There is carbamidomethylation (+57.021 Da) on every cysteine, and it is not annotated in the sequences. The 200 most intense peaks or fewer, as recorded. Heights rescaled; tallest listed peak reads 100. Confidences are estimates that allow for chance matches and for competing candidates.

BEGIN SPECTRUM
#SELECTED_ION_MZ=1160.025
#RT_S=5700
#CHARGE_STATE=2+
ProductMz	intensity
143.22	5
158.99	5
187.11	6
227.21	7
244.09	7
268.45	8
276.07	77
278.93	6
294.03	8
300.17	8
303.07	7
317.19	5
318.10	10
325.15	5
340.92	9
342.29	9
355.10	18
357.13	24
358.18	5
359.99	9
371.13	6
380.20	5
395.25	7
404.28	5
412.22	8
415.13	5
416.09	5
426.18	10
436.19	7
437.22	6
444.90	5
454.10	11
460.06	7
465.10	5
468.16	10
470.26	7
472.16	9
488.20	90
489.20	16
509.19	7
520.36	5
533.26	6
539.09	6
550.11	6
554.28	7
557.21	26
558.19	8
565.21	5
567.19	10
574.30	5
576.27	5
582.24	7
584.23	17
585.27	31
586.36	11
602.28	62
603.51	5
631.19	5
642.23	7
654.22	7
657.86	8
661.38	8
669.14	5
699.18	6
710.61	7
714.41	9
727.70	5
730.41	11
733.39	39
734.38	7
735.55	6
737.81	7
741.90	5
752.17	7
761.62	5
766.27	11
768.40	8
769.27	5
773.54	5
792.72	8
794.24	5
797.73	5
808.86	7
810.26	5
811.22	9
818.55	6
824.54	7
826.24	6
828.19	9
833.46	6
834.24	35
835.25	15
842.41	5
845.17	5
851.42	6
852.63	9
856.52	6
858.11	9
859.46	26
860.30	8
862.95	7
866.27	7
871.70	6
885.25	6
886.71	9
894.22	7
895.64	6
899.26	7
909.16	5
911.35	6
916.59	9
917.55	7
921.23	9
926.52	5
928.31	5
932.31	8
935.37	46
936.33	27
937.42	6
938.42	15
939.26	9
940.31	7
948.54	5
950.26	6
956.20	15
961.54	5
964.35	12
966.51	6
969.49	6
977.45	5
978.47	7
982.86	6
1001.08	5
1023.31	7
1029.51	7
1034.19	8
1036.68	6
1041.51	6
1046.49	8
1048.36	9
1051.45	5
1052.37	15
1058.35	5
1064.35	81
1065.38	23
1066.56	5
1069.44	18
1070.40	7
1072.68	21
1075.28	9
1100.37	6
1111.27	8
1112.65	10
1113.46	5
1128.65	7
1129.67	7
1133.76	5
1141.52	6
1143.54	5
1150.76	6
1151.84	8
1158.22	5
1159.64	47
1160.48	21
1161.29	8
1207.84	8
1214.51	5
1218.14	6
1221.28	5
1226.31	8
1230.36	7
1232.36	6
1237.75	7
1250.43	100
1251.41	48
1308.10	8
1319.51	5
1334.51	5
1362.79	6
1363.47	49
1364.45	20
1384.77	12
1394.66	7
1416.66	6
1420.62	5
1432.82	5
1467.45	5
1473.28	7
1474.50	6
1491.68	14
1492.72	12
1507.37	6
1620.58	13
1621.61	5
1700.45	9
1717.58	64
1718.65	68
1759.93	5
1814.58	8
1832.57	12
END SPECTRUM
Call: GLGEMNPEQLWETTMNPDTR (prob. 99%)
PTMs: none
Chemical formula: C97H151N27O35S2
Bonds covered: 13 of 19
Source protein: DNA gyrase subunit B (gyrB, D6GSU7)
Residues: 575-594
Measured neutral mass: 2318.035 Da
Residues the ladder does not order: G1-L2, G3-E4, M15-D18, T19-R20
Peaks accounted for:
ion	m/z
imm W	158.99
y(2)	276.07
b(4)	357.13
b(4) M+1	358.18
y(4) or b(5)	488.20
a(6)	574.30
b(6)-H2O or y(5)-H2O	584.23
b(6)-NH3 or y(5)-NH3	585.27
y(5) or b(6)	602.28
b(7)	699.18
y(6)	733.39
y(6) M+1	734.38
b(8)-H2O	810.26
b(8)-NH3	811.22
b(8)	828.19
y(7)	834.24
y(7) M+1	835.25
y(14)++	859.46
y(15)++	916.59
a(9)	928.31
y(8)	935.37
y(8) M+1	936.33
b(9)-H2O	938.42
b(9)	956.20
b(10)-H2O	1051.45
b(10)-NH3	1052.37
y(9)	1064.35
y(9) M+1	1065.38
b(10)	1069.44
b(10) M+1	1070.40
y(18)++	1075.28
y(10)	1250.43
y(10) M+1	1251.41
y(11)	1363.47
y(11) M+1	1364.45
b(12)	1384.77
y(12)	1491.68
y(12) M+1	1492.72
y(13)	1620.58
y(13) M+1	1621.61
y(14)	1717.58
y(14) M+1	1718.65
b(16)-NH3 or y(15)-NH3	1814.58

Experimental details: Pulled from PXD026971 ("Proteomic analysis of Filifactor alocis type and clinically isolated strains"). The analysed material came from Filifactor alocis. Sample details: material: cells; medium: fastidious anaerobe agar; time: 3 days; extract: tryptic digest (PreOmics iST). The protease here was trypsin. Spectra from Orbitrap Fusion, fragmentation method HCD. Fragment tolerance: 0.5 m/z.